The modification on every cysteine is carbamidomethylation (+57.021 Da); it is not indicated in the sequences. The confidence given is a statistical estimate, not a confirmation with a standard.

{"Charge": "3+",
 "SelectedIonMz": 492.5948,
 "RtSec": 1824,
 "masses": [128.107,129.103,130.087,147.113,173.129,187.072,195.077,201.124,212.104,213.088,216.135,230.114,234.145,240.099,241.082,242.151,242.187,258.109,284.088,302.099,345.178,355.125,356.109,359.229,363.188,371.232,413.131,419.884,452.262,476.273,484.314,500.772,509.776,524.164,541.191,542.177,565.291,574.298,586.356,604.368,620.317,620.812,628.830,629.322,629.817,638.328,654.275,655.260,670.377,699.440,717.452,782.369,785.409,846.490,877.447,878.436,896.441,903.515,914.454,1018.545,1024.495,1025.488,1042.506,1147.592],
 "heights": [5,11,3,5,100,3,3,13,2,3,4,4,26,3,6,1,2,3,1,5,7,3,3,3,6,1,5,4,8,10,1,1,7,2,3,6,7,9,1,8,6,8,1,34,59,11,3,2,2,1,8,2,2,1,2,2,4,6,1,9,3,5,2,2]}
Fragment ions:
  147.113 y1 +K
  234.145 y2 +S
  363.188 y3 +E
  476.273 y4 +I
  604.368 y5 +K
  717.452 y6 +L
  359.229 y6++
  846.490 y7 +E
  903.515 y8 +G
  452.262 y8++
  1018.545 y9 +N(+0.98)
  509.776 y9++
  1147.592 y10 +E
  574.298 y10++
  638.328 y11++ +Q
  201.124 b2 +SI
  129.103 y1-H2O
  130.087 y1-NH3
  216.135 y2-H2O
  345.178 y3-H2O
  586.356 y5-H2O
  699.440 y6-H2O
  500.772 y9-H2O++
  565.291 y10-H2O++
  629.322 y11-H2O++
  629.817 y11-NH3++
  173.129 a2
  187.072 internal-GE
  230.114 internal-QE-CO
  240.099 internal-QE-H2O
  242.151 internal-IQ
  242.187 internal-LK
  258.109 internal-QE
  284.088 internal-EN(+0.98)G-H2O
  302.099 internal-EN(+0.98)G
  371.232 internal-ELK
  484.314 internal-ELKI
Proposed sequence: SIQEN(+0.98)GELKIESK
Confidence: very high
Modifications: deamidation on N5; Elemental formula: C62H106N16O25; Calculated monoisotopic mass: 1474.7515 Da; Intensity explained: 81%; Bond coverage: 11 of 12; Species: Homo sapiens

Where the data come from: Source organism: Homo sapiens. enzyme=trypsin. The experiment used HCD for fragmentation.